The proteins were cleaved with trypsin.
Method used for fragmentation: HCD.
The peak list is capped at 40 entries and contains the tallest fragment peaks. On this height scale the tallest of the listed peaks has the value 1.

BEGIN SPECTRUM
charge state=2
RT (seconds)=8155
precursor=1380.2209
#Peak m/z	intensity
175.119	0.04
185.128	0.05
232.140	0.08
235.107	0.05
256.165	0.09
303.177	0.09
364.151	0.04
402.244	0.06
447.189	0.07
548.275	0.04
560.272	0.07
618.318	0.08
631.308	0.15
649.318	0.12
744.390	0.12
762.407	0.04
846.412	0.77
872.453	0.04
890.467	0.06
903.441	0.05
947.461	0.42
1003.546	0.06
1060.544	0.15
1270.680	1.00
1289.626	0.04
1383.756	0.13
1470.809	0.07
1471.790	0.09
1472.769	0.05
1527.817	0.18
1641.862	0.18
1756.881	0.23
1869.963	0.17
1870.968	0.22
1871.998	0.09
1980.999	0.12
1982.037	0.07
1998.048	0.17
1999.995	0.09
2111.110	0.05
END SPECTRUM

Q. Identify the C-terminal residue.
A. Arginine, R.

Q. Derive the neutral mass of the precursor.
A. 2758.427 Da, from (m/z − 1.00728) × 2.

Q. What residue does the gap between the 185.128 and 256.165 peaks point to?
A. They sit 71.037 apart, and that matches alanine (A) (residue mass 71.037).

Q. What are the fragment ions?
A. 175.119 (y1 +R), 232.140 (y2 +G), 303.177 (y3 +A), 402.244 (y4 +V), 618.318 (y6 +SE), 846.412 (y8 +PM), 947.461 (y9 +T), 1060.544 (y10 +L), 1270.680 (y12 +PL), 1383.756 (y13 +L), 1470.809 (y14 +S), 1527.817 (y15 +G), 1641.862 (y16 +N), 1756.881 (y17 +D), 1869.963 (y18 +L), 1998.048 (y19 +Q), 2111.110 (y20 +I), 185.128 (b2 +AI), 256.165 (b3 +A), 548.275 (b5 +YE), 649.318 (b6 +T), 762.407 (b7 +I), 890.467 (b8 +Q), 1003.546 (b9 +L), 1289.626 (b12 +DNG), 1980.999 (y19-NH3), 631.308 (b6-H2O), 744.390 (b7-H2O), 872.453 (b8-H2O), 235.107 (int. AY), 364.151 (int. AYE), 447.189 (int. MSEV), 1870.968 (y18+i)

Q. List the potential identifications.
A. AIAYETIQLDNGSLPLLTPMSEVAGR
Chance of being right: 99%

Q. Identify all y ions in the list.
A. y1, y2, y3, y4, y6, y8, y9, y10, y12, y13, y14, y15, y16, y17, y18, y19 and y20.